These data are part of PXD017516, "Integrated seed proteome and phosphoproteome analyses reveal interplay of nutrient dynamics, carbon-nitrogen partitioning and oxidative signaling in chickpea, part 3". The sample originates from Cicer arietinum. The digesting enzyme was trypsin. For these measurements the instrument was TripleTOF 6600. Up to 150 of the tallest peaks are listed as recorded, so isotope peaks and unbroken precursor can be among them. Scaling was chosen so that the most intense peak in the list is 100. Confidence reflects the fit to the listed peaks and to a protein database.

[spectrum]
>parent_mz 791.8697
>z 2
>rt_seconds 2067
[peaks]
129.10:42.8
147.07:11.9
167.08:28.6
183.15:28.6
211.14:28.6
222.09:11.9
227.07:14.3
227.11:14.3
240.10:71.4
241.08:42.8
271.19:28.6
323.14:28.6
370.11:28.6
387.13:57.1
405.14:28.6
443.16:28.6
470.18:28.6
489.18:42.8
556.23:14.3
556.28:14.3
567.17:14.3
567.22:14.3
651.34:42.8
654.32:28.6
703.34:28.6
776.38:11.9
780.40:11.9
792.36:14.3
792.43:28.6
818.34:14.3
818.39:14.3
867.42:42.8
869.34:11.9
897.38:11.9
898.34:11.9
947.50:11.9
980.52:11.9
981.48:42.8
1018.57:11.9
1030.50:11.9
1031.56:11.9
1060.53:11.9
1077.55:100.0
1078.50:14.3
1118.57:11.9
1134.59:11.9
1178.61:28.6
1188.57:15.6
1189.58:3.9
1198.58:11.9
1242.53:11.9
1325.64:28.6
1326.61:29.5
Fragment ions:
651.34,y5
780.40,y6 +E
867.42,y7 +S
1077.55,y9 +PL
1178.61,y10 +T
1325.64,y11 +M(ox)
405.14,b3 +EQM(ox)
1060.53,y9-NH3
654.32,y11-H2O^2+
240.10,b2-H2O
387.13,b3-H2O
703.34,int PLSEFE
Matches: {"EQM(ox)TPLSEFEDKL": "fairly confident, 90%"}
Mods: oxidation on M3 | Chemical formula: C68H107N15O26S | Theoretical neutral mass: 1581.7232 Da | Cleavages seen: 6 of 12 | Measured neutral mass: 1581.725 Da | Residues whose order the peaks leave open: E1-Q2, P5-L6, F9-L13